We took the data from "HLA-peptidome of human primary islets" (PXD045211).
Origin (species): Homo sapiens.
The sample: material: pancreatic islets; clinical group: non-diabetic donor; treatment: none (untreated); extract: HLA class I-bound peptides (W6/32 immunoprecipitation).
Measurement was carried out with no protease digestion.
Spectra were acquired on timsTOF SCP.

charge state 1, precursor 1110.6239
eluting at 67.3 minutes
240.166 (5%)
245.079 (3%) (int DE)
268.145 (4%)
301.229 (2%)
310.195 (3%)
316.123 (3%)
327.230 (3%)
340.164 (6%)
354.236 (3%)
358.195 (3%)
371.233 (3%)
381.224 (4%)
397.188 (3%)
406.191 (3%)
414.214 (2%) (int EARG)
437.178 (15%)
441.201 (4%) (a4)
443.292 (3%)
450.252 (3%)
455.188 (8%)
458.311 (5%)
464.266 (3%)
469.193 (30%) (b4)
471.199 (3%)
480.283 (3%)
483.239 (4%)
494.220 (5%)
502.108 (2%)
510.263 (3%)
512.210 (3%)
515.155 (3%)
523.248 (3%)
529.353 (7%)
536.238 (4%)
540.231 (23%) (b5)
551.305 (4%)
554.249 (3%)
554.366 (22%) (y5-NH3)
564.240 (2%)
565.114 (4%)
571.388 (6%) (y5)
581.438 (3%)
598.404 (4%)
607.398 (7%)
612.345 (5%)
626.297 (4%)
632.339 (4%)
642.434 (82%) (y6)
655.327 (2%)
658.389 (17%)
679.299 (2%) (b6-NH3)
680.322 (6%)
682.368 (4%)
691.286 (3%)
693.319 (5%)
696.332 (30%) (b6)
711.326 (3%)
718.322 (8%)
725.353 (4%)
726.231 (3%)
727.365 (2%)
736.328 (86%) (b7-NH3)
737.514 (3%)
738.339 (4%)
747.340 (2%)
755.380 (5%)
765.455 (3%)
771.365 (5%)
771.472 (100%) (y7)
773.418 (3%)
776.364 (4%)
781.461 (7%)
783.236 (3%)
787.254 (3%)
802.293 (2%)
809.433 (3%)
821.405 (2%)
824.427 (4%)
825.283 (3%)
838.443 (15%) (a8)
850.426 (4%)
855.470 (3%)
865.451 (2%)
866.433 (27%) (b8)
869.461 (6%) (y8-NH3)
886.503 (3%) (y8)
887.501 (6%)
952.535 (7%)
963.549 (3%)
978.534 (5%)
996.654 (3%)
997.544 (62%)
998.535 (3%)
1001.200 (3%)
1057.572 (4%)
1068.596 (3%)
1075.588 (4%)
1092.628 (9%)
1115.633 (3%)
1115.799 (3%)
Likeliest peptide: [Gln->pyro-Glu]-QLDEARGLLL [secure]
Modified residues: cyclisation to pyroglutamate on the N-terminus
Calculated monoisotopic mass: 1109.6081 Da
Error: +7.7 ppm
Share of listed intensity explained: 52%
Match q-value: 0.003
Source protein: E3 ubiquitin-protein ligase BRE1B (RNF40, O75150)
Location: 408-417
Neutral mass: 1109.617 Da
Order not fixed by the main ion series: Q1-L2, G7-L8